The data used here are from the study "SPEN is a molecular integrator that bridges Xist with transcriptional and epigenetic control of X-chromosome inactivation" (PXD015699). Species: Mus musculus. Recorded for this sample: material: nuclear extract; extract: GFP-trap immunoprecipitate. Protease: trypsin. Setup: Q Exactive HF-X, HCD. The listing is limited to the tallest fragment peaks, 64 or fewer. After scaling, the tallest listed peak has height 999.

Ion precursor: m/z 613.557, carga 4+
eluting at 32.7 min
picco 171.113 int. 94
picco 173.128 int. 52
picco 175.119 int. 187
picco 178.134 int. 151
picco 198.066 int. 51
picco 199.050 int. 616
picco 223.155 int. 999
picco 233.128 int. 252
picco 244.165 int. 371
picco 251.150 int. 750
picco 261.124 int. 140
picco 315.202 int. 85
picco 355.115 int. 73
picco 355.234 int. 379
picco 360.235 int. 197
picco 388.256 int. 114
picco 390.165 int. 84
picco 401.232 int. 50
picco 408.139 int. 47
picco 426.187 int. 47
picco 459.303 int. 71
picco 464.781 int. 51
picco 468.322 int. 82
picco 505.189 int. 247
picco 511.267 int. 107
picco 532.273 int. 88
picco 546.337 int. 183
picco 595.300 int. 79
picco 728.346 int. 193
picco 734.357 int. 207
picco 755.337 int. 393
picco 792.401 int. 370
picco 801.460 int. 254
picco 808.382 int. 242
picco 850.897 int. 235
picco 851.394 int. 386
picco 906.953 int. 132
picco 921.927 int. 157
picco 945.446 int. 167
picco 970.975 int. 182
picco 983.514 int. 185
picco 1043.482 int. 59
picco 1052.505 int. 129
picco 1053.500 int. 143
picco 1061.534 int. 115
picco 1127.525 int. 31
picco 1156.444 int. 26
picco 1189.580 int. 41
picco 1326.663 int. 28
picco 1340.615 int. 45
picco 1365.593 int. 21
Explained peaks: 244.165 (y2+) | 1061.534 (y10+) | 1189.580 (y11+) | 595.300 (y11++) | 1326.663 (y12+) | 792.401 (y15++) | 970.975 (y18++) | 1052.505 (y19++) | 734.357 (y20+++) | 251.150 (b2+) | 511.267 (b4+) | 755.337 (b6+) | 355.234 (y3-NH3+) | 223.155 (a2+) | 171.113 (internal-AV) | 233.128 (internal-PY-CO) | 261.124 (internal-PY) | 390.165 (internal-PYE) | 408.139 (internal-YED) | 505.189 (internal-PYED)
Top hit: HIPYEDISAVHQHSYASGSKPK
P(correct): 90%
Modified residues: none
Theoretical neutral mass: 2450.1979 Da
Cleavages seen: 9 of 21
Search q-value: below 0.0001
Source protein: Transcriptional repressor NF-X1 (Nfx1, B1AY10)
Location: 59-80
Taxon: Mus musculus
Neutral mass: 2450.199 Da
Order not shown by the fragments: H1-I2, E5-D6, S8-V10, H13-K20, P21-K22